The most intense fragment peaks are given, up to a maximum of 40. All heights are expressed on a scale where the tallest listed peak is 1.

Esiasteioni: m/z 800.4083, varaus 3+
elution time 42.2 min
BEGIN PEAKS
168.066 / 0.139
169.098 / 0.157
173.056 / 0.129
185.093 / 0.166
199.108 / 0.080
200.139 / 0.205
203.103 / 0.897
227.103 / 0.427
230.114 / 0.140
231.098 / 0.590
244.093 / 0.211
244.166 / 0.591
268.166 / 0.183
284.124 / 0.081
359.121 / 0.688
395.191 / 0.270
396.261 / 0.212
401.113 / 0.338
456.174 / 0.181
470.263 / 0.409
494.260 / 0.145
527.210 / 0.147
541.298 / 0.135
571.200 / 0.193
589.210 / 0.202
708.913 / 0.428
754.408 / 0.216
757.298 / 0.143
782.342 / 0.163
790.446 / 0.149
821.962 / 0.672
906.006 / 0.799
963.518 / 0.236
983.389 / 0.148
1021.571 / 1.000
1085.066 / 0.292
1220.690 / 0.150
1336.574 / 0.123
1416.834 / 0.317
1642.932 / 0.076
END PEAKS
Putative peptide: TEDGADPAPEPVAKPAVAAAAPEPK
ID confidence: very likely, 90%
Theoretical neutral mass: 2398.2016 Da
Explained intensity: 88%
Backbone bonds with an ion: 11 of 24
Labelled peaks:
244.17,y2
470.26,y4
541.30,y5
754.41,y8
1021.57,y11
1220.69,y13
1416.83,y15
708.91,y15(2+)
1642.93,y17
821.96,y17(2+)
906.01,y19(2+)
963.52,y20(2+)
1085.07,y23(2+)
231.10,b2
589.21,b6
757.30,b8
983.39,b10
456.17,b5-H2O
571.20,b6-H2O
203.10,a2
169.10,int PA
173.06,int DG
199.11,int PE-CO
200.14,int AK
227.10,int PE
244.09,int DGA
268.17,int PVA
284.12,int ADP
359.12,int DGAD
395.19,int PAPE
396.26,int PVAK
494.26,int PEPVA

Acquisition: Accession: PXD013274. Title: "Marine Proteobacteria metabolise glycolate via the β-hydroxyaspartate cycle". The sample is from Paracoccus denitrificans PD1222. Recorded for this sample: strain: PD1222; material: cells; time: mid-exponential phase; extract: SDS lysate, tryptic peptides (SP3). Protein cleavage by trypsin. The mass spectrometer used for acquisition was Q Exactive.